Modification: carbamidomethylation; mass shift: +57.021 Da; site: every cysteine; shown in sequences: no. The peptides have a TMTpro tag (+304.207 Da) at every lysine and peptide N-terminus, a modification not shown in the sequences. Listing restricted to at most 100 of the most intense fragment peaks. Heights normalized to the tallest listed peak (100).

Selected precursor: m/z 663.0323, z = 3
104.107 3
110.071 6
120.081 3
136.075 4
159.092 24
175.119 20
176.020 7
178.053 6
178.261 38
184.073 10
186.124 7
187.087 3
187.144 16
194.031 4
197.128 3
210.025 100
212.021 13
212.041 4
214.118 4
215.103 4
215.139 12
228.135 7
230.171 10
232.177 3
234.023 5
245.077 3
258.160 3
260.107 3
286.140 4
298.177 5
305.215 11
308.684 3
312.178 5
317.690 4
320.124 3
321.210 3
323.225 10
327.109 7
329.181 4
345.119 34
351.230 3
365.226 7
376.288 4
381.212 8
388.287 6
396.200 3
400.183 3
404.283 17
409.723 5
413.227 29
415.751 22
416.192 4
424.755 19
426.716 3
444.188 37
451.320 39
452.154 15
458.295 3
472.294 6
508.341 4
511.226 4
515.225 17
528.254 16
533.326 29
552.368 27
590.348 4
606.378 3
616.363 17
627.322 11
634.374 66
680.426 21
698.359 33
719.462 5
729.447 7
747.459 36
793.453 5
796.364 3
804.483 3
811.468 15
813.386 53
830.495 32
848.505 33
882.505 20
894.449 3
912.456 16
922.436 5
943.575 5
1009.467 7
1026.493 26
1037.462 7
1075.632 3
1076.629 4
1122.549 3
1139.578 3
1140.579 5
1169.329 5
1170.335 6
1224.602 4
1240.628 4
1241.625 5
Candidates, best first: {"VETITLNVDAVDTHR": "99%"}
PTMs: only the fixed ones
Elemental formula: C79[13C]7H144N22[15N]2O29
Mass error: +2.2 ppm
Bonds covered: 14 of 14
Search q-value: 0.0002
Residues whose order the peaks leave open: none
Fragment annotation:
m/z 110.071: imm H
m/z 175.119: y1+
m/z 186.124: internal NV-CO
m/z 187.144: internal TI-CO
m/z 197.128: internal TI-H2O
m/z 214.118: internal NV
m/z 215.103: internal VD
m/z 215.139: internal TI
m/z 228.135: internal LN
m/z 286.140: internal VDA
m/z 305.215: cleaved tag
m/z 312.178: y2+
m/z 329.181: internal TLN
m/z 376.288: a1+
m/z 396.200: y3-NH3+
m/z 400.183: internal NVDA
m/z 404.283: b1+
m/z 413.227: y3+
m/z 511.226: y4-NH3+
m/z 528.254: y4+
m/z 533.326: b2+
m/z 606.378: a3+
m/z 616.363: b3-H2O+
m/z 627.322: y5+
m/z 634.374: b3+
m/z 698.359: y6+
m/z 719.462: a4+
m/z 729.447: b4-H2O+
m/z 747.459: b4+
m/z 796.364: y7-NH3+
m/z 813.386: y7+
m/z 830.495: b5-H2O+
m/z 848.505: b5+
m/z 894.449: y8-H2O+
m/z 912.456: y8+
m/z 943.575: b6-H2O+
m/z 1009.467: y9-NH3+
m/z 1026.493: y9+
m/z 1075.632: b7+
m/z 1076.629: b7+ 13C
m/z 1122.549: y10-NH3+
m/z 1139.578: y10+
m/z 1240.628: y11+
m/z 1241.625: y11+ 13C

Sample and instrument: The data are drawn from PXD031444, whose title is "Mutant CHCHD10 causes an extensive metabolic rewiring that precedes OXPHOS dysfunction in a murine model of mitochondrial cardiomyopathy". The specimen is from Mus musculus. Recorded for this sample: material: heart. Protein digestion was performed with trypsin. MS2 spectra: HCD, acquired on Orbitrap Fusion Lumos.